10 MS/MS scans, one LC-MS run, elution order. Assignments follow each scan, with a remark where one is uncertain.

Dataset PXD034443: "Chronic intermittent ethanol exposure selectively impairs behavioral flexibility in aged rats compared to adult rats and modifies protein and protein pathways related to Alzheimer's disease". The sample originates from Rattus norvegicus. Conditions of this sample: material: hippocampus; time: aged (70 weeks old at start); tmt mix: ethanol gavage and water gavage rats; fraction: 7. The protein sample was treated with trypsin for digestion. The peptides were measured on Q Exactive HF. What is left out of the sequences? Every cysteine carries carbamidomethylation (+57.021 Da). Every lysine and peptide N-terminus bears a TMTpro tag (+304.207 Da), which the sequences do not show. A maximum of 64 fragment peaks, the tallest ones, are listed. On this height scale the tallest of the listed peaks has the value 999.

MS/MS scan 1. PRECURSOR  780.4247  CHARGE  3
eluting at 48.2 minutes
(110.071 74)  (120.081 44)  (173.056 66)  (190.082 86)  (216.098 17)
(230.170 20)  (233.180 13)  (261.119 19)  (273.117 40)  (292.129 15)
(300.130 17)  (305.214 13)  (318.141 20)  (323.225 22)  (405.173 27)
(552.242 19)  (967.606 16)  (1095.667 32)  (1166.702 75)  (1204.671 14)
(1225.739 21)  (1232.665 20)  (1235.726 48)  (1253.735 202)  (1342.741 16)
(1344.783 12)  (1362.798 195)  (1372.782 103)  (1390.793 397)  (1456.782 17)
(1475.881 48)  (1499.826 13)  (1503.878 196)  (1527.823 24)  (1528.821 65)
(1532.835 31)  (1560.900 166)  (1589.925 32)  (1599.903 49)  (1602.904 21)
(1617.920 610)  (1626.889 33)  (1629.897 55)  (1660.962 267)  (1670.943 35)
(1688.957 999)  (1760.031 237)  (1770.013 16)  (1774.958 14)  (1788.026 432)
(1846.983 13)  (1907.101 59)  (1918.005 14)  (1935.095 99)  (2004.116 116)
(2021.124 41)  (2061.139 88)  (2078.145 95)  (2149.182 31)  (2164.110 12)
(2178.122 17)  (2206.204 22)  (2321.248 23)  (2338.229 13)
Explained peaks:
* 190.082 = y2
* 261.119 = y3
* 318.141 = y4
* 405.173 = y5
* 552.242 = y6
* 967.606 = b3
* 1095.667 = b4
* 1166.702 = b5
* 1253.735 = b6
* 1390.793 = b7
* 1503.878 = b8
* 1560.900 = b9
* 1617.920 = b10
* 1688.957 = b11
* 1788.026 = b12
* 1935.095 = b13
* 173.056 = y2-NH3
* 300.130 = y4-H2O
* 1235.726 = b6-H2O
* 1372.782 = b7-H2O
* 1599.903 = b10-H2O
* 1670.943 = b11-H2O
* 1770.013 = b12-H2O
* 2004.116 = b14-H2O
* 2061.139 = b15-H2O
* 1225.739 = a6
* 1362.798 = a7
* 1475.881 = a8
* 1589.925 = a10
* 1660.962 = a11
* 1760.031 = a12
* 1907.101 = a13
* 216.098 = internal-SGA
* 273.117 = internal-SGAG
* 292.129 = internal-FSG
* 110.071 = immonium H
* 120.081 = immonium F
* 305.214 = intact tag
Proposed sequence: TKEQASHLGGAVFSGAGN [very high, 99%]
Calculated mass: 2338.2527 Da
Precursor mass error: -0.2 ppm
Explained intensity: 88%
Bonds covered: 14 of 17
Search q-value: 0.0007
Precursor neutral mass: 2338.252 Da
Termini: one end was not made by the enzyme

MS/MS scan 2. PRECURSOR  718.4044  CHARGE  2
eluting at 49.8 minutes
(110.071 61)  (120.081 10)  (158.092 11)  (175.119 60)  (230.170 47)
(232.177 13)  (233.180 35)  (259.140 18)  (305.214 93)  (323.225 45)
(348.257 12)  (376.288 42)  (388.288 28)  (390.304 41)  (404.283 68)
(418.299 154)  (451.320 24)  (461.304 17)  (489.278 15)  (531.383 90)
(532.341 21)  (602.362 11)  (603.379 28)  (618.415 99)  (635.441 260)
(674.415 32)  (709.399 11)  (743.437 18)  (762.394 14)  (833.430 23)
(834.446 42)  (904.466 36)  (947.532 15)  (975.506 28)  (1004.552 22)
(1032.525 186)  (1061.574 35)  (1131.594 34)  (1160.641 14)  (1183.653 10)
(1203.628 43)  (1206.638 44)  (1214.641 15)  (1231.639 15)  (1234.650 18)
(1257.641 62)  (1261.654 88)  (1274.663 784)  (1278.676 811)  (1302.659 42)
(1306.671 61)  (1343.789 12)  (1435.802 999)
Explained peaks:
* 175.119 = y1
* 489.278 = y5
* 602.362 = y6
* 762.394 = y7
* 833.430 = y8
* 904.466 = y9
* 975.506 = y10
* 1032.525 = y11
* 404.283 = b1
* 461.304 = b2
* 532.341 = b3
* 603.379 = b4
* 674.415 = b5
* 834.446 = b6
* 947.532 = b7
* 1004.552 = b8
* 1061.574 = b9
* 1160.641 = b10
* 158.092 = y1-NH3
* 259.140 = y2-NH3
* 376.288 = a1
* 709.399 = parent-H2O++
* 1435.802 = parent
* 305.214 = intact tag
Proposed sequence: VGAAACLGGVTR [very high, 99%]
Calculated mass: 1434.7938 Da
Precursor mass error: +0.3 ppm
Explained intensity: 38%
Bonds covered: 11 of 11
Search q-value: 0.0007
Precursor neutral mass: 1434.794 Da
Termini: one end was not made by the enzyme

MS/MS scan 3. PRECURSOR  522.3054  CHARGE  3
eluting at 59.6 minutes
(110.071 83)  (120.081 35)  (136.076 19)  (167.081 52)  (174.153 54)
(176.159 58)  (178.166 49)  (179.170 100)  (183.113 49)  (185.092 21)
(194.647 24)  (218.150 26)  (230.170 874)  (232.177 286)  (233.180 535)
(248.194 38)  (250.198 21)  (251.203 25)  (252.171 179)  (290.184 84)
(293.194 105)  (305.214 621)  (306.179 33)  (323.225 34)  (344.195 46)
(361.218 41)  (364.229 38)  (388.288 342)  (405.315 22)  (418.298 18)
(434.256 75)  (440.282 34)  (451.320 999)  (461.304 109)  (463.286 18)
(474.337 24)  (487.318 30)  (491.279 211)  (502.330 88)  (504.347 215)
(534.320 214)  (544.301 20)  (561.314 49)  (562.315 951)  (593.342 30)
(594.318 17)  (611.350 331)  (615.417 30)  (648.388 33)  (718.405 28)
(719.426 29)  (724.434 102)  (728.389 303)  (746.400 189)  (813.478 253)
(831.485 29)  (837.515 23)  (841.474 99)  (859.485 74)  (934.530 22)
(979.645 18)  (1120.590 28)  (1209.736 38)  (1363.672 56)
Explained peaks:
* 451.320 = y1
* 611.350 = y2
* 306.179 = y2++
* 724.434 = y3
* 837.515 = y4
* 434.256 = b1
* 491.279 = b2
* 562.315 = b3
* 728.389 = b5
* 841.474 = b6
* 593.342 = y2-H2O
* 594.318 = y2-NH3
* 544.301 = b3-H2O
* 463.286 = a2
* 534.320 = a3
* 813.478 = a6
* 305.214 = intact tag
Proposed sequence: EGAPS[Dehydrated]LLCK [moderate, 65%]
Precursor neutral mass: 1563.894 Da

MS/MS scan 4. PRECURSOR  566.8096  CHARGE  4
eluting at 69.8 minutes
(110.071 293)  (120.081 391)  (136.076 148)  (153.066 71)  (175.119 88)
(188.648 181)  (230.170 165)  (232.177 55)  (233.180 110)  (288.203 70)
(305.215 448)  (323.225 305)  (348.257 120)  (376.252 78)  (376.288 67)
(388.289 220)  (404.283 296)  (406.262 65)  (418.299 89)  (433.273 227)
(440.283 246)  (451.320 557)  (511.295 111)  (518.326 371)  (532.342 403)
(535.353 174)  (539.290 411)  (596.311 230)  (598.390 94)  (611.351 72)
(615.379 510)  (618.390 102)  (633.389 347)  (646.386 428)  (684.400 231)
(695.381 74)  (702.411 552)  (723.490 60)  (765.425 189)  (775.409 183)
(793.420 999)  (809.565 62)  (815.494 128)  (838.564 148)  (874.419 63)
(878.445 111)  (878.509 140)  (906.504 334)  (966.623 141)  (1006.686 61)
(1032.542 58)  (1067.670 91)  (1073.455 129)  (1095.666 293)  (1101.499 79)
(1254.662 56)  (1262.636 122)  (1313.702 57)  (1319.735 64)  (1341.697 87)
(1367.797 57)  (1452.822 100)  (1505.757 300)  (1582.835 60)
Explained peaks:
* 451.320 = y1
* 611.351 = y2
* 1262.636 = y8
* 1505.757 = y11
* 404.283 = b1
* 518.326 = b2
* 646.386 = b3
* 1254.662 = b9
* 1341.697 = b10
* 1582.835 = b12
* 793.420 = y4-NH3
* 906.504 = y5-NH3
* 376.288 = a1
* 618.390 = a3
* 1313.702 = a10
* 305.215 = intact tag
Proposed sequence: VNQIGSVTESLQACK plus a sodium ion in place of a proton (+21.982 Da), site not determined [low, 60%]; else VNQIGSVTESIQACK with a sodium ion in place of a proton (+21.982 Da); the site is not settled [very low, 30%]
These differ only by I and L, which have the same mass.
Precursor neutral mass: 2263.209 Da

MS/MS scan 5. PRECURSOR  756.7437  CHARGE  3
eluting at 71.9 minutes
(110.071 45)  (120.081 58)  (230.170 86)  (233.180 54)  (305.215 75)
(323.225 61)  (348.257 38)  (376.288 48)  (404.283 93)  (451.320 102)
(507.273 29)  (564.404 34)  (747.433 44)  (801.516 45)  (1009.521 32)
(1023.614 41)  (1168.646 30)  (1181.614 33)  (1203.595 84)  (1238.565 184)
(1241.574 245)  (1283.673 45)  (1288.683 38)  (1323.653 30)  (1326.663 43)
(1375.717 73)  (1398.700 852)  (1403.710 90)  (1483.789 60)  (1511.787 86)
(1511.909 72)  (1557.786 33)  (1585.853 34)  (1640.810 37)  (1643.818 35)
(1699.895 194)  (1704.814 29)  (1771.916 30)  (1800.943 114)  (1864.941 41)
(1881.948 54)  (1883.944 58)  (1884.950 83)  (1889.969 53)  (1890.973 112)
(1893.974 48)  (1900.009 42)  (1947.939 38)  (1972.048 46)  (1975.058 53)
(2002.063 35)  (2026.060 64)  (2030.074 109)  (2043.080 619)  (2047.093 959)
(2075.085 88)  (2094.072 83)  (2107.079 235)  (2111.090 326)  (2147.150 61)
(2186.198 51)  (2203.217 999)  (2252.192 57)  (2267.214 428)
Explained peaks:
* 451.320 = y1
* 564.404 = y2
* 1864.941 = y15
* 404.283 = b1
* 747.433 = b5
* 1203.595 = b9
* 1403.710 = b11
* 1557.786 = b13
* 1704.814 = b14
* 801.516 = y5-CH4SO
* 1585.853 = y13-CH4SO
* 1699.895 = y14-CH4SO
* 1800.943 = y15-CH4SO
* 376.288 = a1
* 1375.717 = a11
* 120.081 = immonium F
* 305.215 = intact tag
Proposed sequence: VTNGAFTGEISPGM[Oxidation]IK + a sodium ion in place of a proton (+21.982 Da) (site open) [very low, 35%]
Precursor neutral mass: 2267.209 Da

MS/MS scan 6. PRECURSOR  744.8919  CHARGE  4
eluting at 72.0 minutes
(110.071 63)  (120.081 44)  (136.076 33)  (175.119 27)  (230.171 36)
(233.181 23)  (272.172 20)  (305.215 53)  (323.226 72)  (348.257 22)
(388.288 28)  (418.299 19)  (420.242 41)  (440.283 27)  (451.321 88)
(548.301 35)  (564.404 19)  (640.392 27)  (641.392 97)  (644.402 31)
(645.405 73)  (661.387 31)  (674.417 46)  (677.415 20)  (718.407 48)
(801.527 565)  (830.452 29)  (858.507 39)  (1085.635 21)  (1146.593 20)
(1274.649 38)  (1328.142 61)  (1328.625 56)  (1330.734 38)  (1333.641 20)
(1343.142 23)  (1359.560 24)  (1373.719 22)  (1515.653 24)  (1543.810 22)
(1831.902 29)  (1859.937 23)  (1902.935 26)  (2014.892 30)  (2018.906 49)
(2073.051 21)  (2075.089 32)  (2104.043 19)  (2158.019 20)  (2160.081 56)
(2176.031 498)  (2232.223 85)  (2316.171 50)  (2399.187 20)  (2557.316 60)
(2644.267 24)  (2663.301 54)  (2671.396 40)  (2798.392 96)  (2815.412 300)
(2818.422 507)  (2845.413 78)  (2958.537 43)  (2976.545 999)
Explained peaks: nothing assigned
Proposed sequence: no peptide assigned
Precursor neutral mass: 2975.538 Da

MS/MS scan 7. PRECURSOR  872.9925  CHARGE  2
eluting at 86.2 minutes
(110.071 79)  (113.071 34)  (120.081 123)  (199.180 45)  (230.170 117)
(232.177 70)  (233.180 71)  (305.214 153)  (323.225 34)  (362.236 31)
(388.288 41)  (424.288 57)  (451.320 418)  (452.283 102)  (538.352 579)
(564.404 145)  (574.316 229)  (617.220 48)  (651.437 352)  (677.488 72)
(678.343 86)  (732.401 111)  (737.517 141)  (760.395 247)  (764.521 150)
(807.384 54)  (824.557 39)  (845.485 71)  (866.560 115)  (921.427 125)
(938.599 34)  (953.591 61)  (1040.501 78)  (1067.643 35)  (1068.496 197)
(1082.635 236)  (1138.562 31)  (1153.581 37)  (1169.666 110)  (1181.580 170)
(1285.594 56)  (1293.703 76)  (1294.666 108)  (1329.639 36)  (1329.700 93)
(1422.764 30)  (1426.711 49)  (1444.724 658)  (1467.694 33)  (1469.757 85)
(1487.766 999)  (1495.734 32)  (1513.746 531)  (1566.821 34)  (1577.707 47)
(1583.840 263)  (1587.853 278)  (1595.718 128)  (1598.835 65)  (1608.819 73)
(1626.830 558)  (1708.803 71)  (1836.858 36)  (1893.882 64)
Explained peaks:
* 451.320 = y1
* 564.404 = y2
* 677.488 = y3
* 824.557 = y4
* 938.599 = y5
* 1067.643 = y6
* 1293.703 = y8
* 452.283 = b1
* 678.343 = b3
* 807.384 = b4
* 921.427 = b5
* 1068.496 = b6
* 1181.580 = b7
* 1294.666 = b8
* 574.316 = y7-NH3++
* 424.288 = a1
* 1040.501 = a6
* 1153.581 = a7
* 120.081 = immonium F
* 305.214 = intact tag
Proposed sequence: FED[Dehydrated]ENFILK [low, 50%]; else FE[Dehydrated]DENFILK [very low, 35%]
The peaks do not settle the modification site.
Precursor neutral mass: 1743.970 Da

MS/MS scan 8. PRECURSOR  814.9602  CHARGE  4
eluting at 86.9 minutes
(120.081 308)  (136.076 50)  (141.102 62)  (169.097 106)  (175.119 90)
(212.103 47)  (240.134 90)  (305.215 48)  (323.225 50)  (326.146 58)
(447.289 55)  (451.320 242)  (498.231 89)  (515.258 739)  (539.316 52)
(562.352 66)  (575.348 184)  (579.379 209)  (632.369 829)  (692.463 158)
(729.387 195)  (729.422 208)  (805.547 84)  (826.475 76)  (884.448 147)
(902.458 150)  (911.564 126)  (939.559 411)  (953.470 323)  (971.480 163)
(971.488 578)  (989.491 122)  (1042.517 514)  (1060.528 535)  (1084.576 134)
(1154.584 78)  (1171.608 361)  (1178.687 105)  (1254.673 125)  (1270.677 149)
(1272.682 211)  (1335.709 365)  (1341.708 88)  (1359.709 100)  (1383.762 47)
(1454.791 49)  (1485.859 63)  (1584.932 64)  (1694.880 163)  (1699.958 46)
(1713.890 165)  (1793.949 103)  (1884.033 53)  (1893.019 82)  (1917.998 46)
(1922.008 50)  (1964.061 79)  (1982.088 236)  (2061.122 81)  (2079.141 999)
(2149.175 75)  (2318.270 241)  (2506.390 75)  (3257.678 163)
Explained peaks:
* 451.320 = y1
* 579.379 = y2
* 692.463 = y3
* 805.547 = y4
* 1699.958 = y13
* 1982.088 = y16
* 2079.141 = y17
* 2318.270 = y20
* 447.289 = b2
* 575.348 = b3
* 632.369 = b4
* 729.422 = b5
* 826.475 = b6
* 939.559 = b7
* 1178.687 = b10
* 1694.880 = b15
* 1793.949 = b16
* 1893.019 = b17
* 1964.061 = b18
* 562.352 = y2-NH3
* 2061.122 = y17-H2O
* 911.564 = a7
* 240.134 = internal-PAA
* 305.215 = intact tag
Proposed sequence: AAQGPPLPAAPPNADVVASTQTALLQK + a sodium ion in place of a proton (+21.982 Da) (site open) [high, 90%]
Precursor neutral mass: 3255.812 Da

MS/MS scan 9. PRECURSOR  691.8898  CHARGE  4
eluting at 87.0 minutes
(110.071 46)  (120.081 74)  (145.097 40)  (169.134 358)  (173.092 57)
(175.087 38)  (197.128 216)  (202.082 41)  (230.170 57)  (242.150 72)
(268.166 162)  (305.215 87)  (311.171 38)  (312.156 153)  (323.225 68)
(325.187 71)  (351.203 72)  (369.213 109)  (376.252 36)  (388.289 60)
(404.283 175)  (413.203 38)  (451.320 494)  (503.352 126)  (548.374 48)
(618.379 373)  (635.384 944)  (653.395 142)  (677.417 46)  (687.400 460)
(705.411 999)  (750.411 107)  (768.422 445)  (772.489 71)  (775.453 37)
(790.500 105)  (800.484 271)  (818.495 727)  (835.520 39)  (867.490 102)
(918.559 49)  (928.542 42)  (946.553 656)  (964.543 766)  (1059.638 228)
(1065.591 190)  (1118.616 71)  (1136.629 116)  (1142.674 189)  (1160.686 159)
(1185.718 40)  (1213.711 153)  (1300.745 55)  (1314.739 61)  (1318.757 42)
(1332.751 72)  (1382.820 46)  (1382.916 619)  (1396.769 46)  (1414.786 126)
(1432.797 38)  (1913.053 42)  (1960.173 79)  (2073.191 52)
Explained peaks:
* 451.320 = y1
* 653.395 = y2
* 768.422 = y3
* 867.490 = y4
* 964.543 = y5
* 1065.591 = y6
* 1136.629 = y7
* 1332.751 = y9
* 404.283 = b1
* 503.352 = b2
* 618.379 = b3
* 705.411 = b4
* 818.495 = b5
* 946.553 = b6
* 1059.638 = b7
* 1160.686 = b8
* 1318.757 = b10
* 1432.797 = b11
* 635.384 = y2-H2O
* 750.411 = y3-H2O
* 1118.616 = y7-H2O
* 1314.739 = y9-H2O
* 800.484 = b5-H2O
* 928.542 = b6-H2O
* 1142.674 = b8-H2O
* 1213.711 = b9-H2O
* 1300.745 = b10-H2O
* 1414.786 = b11-H2O
* 677.417 = a4
* 790.500 = a5
* 918.559 = a6
* 145.097 = internal-TA-CO
* 169.134 = internal-PV-CO
* 173.092 = internal-TA
* 197.128 = internal-PV
* 202.082 = internal-SN
* 242.150 = internal-LQ
* 268.166 = internal-PVA
* 311.171 = internal-NPV
* 312.156 = internal-PVD
* 369.213 = internal-PVAT
* 413.203 = internal-TPVD
* 305.215 = intact tag
Proposed sequence: VVDSLQLTASNPVATPVDW[Oxidation]K [high, 90%]
Calculated mass: 2763.5304 Da
Precursor mass error: -0.1 ppm
Explained intensity: 82%
Bonds covered: 17 of 19
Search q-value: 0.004
Precursor neutral mass: 2763.530 Da

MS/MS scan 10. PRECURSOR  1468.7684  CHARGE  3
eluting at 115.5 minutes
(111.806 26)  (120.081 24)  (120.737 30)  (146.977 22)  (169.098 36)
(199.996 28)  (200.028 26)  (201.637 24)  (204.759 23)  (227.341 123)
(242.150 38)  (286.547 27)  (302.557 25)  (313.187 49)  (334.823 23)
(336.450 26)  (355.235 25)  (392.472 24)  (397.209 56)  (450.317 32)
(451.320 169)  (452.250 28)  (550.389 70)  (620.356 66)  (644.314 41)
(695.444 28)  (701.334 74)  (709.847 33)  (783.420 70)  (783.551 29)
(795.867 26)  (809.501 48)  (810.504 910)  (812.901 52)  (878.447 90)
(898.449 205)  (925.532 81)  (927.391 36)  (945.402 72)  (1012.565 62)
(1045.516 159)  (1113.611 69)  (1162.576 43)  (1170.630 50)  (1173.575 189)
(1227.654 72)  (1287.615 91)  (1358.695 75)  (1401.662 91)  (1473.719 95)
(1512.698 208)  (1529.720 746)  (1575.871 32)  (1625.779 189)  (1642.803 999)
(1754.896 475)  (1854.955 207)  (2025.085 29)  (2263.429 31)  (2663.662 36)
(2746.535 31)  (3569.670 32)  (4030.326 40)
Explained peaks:
* 451.320 = y1
* 550.389 = y2
* 810.504 = y4
* 925.532 = y5
* 1012.565 = y6
* 1113.611 = y7
* 1170.630 = y8
* 1227.654 = y9
* 1358.695 = y10
* 1473.719 = y11
* 1754.896 = y14
* 620.356 = b3
* 783.420 = b4
* 898.449 = b5
* 1045.516 = b6
* 1173.575 = b7
* 1287.615 = b8
* 1401.662 = b9
* 1529.720 = b10
* 1642.803 = b11
* 1854.955 = b13
* 695.444 = y3-H2O
* 1512.698 = b10-NH3
* 1625.779 = b11-NH3
* 169.098 = internal-PA
* 242.150 = internal-QL
* 313.187 = internal-IQA
* 355.235 = internal-QLL
* 397.209 = internal-PALD
* 120.081 = immonium F
Proposed sequence: SLDYDFQNNQLLVGIIQAAELPALDMGGTSDPYVK [very high, 99%]
Calculated mass: 4403.2856 Da
Precursor mass error: -0.5 ppm
Explained intensity: 82%
Bonds covered: 21 of 34
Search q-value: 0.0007
Precursor neutral mass: 4403.283 Da
Termini: one end was not made by the enzyme